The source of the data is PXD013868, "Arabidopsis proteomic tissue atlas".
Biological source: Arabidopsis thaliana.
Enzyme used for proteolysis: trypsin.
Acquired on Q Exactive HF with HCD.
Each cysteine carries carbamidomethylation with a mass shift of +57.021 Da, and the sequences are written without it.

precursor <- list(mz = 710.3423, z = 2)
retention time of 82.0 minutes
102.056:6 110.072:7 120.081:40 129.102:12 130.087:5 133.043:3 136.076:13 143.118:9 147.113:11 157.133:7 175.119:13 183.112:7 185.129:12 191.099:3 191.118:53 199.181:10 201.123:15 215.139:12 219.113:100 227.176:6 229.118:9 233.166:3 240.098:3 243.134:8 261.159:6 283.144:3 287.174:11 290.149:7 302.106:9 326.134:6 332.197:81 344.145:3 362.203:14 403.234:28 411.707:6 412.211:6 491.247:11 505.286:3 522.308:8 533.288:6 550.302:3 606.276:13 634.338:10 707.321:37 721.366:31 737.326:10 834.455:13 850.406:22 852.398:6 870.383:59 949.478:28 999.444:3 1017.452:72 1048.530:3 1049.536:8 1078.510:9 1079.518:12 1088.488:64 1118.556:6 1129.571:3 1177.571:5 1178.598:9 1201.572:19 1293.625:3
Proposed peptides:
1. AFLAFYTDENTK: firm, 99%
Mods: none
Elemental formula: C66H94N14O21
Monoisotopic mass: 1418.6718 Da
Precursor error: -1.2 ppm
Intensity explained: 66%
Bond coverage: 9 of 11
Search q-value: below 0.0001
Measured neutral mass: 1418.670 Da
Fragment ions:
b2: 219.113
b3: 332.197
y8: 1017.452
y9: 1088.488
y7: 870.383
a2: 191.118
imm(F): 120.081
y6: 707.321
b4: 403.234
y10: 1201.572
y3: 362.203
y5: 606.276
imm(Y): 136.076
y1-H2O: 129.102
internal LA: 185.129
y1: 147.113
y4: 491.247
a5: 522.308
internal LA-CO: 157.133
internal FL: 261.159
imm(E): 102.056
y1-NH3: 130.087
b5: 550.302
internal FL-CO: 233.166
y8-H2O: 999.444
Probably co-isolated: AVEGHDQLVEVDLSTNMIR (3+), giving y1 175.119, y4 533.288, y5 634.338, y6 721.366, y7 834.455, b8 850.406, b9 949.478, b10 1078.510